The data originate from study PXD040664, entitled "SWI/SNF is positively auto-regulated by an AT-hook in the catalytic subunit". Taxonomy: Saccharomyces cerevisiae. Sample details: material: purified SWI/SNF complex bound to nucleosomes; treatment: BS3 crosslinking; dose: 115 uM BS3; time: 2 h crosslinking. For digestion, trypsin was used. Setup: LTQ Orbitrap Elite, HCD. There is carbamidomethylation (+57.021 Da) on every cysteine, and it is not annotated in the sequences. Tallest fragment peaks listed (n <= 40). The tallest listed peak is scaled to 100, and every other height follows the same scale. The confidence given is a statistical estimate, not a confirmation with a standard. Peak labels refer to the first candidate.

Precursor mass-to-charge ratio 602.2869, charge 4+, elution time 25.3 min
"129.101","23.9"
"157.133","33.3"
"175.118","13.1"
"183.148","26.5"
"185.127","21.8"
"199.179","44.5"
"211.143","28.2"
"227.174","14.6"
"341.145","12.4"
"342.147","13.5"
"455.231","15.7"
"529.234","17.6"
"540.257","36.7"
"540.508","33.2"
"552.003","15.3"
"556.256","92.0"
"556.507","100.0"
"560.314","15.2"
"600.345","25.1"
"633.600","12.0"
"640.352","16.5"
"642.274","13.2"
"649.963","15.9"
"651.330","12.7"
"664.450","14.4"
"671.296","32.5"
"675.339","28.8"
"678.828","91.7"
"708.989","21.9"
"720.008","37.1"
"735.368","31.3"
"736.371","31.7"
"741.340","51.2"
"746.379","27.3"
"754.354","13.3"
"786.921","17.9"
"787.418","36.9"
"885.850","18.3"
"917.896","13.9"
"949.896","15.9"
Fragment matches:
157.133 a2
175.118 y1
185.127 b2
556.256 y18^4
556.507 y18^4+i
560.314 y4
633.600 y15^3
642.274 y10^2
671.296 y16^3
675.339 y5
708.989 y17^3
741.340 y18^3
746.379 y6
885.850 y14^2
917.896 y15-CH4SO^2
949.896 y15^2
Assignment: LAPLIKEENDM[Oxidation]ENM[Oxidation]ADEQKR, probability 99%
Mods: oxidation on M11 and oxidation on M14; Formula: C98H164N28O38S2; Monoisotopic mass: 2405.1203 Da; Precursor mass error: -0.7 ppm; Intensity explained: 45%; Cleavages seen: 10 of 19; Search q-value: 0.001; Taxon: Saccharomyces cerevisiae; Observed mass: 2405.118 Da